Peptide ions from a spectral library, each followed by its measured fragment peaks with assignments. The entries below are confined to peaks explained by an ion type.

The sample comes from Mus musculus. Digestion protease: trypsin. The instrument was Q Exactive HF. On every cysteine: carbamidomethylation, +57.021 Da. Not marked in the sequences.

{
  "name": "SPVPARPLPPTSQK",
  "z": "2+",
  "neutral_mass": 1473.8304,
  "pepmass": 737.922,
  "ions": [[129.102,512,"y1-H2O"],[130.086,156,"y1-NH3"],[147.113,556,"y1"],[157.097,312,"a2"],[185.092,964,"b2"],[257.161,194,"y2-H2O"],[258.146,191,"y2-NH3"],[284.161,645,"b3"],[362.204,385,"y3"],[458.276,153,"b9++"],[560.304,166,"y5"],[596.346,885,"y11++"],[639.347,184,"y6-H2O"],[657.357,991,"y6"],[728.916,228,"parent-H2O++"],[790.491,335,"a8"],[818.488,871,"b8"],[1113.638,210,"b11"],[1173.683,176,"y11-H2O"],[1191.683,1000,"y11"],[1200.672,182,"b12"],[1328.729,285,"b13"]]
}
P(correct): 99%

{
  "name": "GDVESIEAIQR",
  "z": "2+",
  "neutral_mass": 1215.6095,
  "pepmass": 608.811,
  "ions": [[101.071,56,"imm Q"],[102.055,64,"imm E"],[173.056,94,"b2"],[175.119,284,"y1"],[201.123,139,"SI internal"],[229.118,216,"VE internal"],[244.129,97,"a3"],[272.123,355,"b3"],[303.177,160,"y2"],[316.149,63,"VES internal"],[373.170,55,"a4"],[401.166,70,"b4"],[416.260,147,"y3"],[470.186,56,"b5-H2O"],[487.298,397,"y4"],[616.340,740,"y5"],[729.424,351,"y6"],[816.456,1000,"y7"],[927.489,142,"y8-H2O"],[945.498,586,"y8"]]
}
P(correct): 99%

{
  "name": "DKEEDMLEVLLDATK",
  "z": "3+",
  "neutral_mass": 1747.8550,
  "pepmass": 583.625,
  "ions": [[201.123,281,"EV-CO internal"],[229.118,333,"EV internal"],[319.199,353,"y3"],[434.224,296,"y4"],[547.308,503,"y5"],[660.390,1000,"y6"],[748.281,321,"b6"],[759.461,462,"y7"],[888.501,357,"y8"]]
}
P(correct): 99%

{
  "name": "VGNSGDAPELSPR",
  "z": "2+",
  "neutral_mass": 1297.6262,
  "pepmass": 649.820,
  "ions": [[129.102,305,"a2"],[157.097,90,"b2"],[175.119,264,"y1"],[272.171,206,"y2"],[359.202,192,"y3"],[472.287,92,"y4"],[698.382,1000,"y6"],[769.421,356,"y7"],[884.445,156,"y8"],[941.474,390,"y9"],[1028.499,272,"y10"]]
}
P(correct): 99%